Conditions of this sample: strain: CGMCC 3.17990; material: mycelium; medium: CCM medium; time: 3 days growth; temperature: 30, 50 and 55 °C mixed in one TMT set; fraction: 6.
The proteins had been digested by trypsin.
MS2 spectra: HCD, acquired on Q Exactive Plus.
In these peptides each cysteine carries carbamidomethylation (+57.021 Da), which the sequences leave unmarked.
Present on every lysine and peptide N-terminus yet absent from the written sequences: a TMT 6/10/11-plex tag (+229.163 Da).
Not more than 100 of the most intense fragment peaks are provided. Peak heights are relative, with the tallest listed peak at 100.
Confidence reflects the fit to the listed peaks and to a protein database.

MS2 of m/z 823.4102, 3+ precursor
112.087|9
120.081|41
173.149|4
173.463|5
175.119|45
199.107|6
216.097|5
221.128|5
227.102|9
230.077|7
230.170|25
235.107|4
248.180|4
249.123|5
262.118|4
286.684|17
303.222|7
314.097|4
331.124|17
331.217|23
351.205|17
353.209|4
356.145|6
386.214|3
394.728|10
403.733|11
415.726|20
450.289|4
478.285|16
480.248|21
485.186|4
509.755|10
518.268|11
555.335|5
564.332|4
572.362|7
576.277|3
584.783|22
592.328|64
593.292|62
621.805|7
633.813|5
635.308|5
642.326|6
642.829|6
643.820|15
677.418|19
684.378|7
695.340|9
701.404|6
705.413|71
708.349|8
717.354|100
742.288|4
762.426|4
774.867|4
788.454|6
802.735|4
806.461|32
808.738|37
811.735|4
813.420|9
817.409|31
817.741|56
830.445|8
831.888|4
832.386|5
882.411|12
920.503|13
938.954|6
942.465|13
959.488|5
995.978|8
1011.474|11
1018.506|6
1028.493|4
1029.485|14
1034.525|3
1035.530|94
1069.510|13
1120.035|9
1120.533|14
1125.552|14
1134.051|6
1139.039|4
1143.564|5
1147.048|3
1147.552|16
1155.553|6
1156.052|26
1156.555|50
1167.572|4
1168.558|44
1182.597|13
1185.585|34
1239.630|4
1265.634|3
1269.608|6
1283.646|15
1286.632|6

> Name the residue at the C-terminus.
Arginine, symbol R.

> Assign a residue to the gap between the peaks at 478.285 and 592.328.
The two peaks differ by 114.043; this matches asparagine (N), residue mass 114.043.

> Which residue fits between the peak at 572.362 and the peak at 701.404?
For a gap of 129.042, the match is glutamate (E), with residue mass 129.043.

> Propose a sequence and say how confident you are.
1. TFNITNDFTPEEEEQIRR (confidence 0.99)

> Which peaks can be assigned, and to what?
{"imm(R-NH3)": 112.09, "imm(F)": 120.08, "y1": 175.12, "int TP": 199.11, "int TN": 216.10, "int FT-CO": 221.13, "int PE": 227.10, "int ND": 230.08, "cleaved tag": 230.17, "int FT": 249.12, "int FN": 262.12, "y4²⁺": 286.68, "a1": 303.22, "int TND": 331.12, "b1": 331.22, "y5²⁺": 351.21, "int PEE": 356.15, "y6²⁺": 415.73, "a2": 450.29, "b2": 478.29, "y7²⁺": 480.25, "int PEEE": 485.19, "y4-NH3": 555.34, "a3": 564.33, "y4": 572.36, "y9-NH3²⁺": 584.78, "b3": 592.33, "y9²⁺": 593.29, "y10-NH3²⁺": 635.31, "y10²⁺": 643.82, "a4": 677.42, "y5-NH3": 684.38, "y5": 701.40, "b4": 705.41, "y11-H2O²⁺": 708.35, "y11²⁺": 717.35, "int PEEEEQ": 742.29, "y12²⁺": 774.87, "b5-H2O": 788.45, "b5": 806.46, "y6-NH3": 813.42, "prec-H2O³⁺": 817.41, "prec-NH3³⁺": 817.74, "y6": 830.45, "y13²⁺": 831.89, "y13²⁺ iso1": 832.39, "y14²⁺": 882.41, "b6": 920.50, "y15²⁺": 938.95, "y7-NH3": 942.47, "y7": 959.49, "y16²⁺": 995.98, "b7-NH3": 1018.51, "b7": 1035.53, "y17²⁺": 1069.51, "b17-NH3²⁺": 1139.04, "b17²⁺": 1147.55, "y9-H2O": 1167.57, "y9-NH3": 1168.56, "b8": 1182.60, "y9": 1185.59, "b9-H2O": 1265.63, "y10-NH3": 1269.61, "b9": 1283.65, "y10": 1286.63}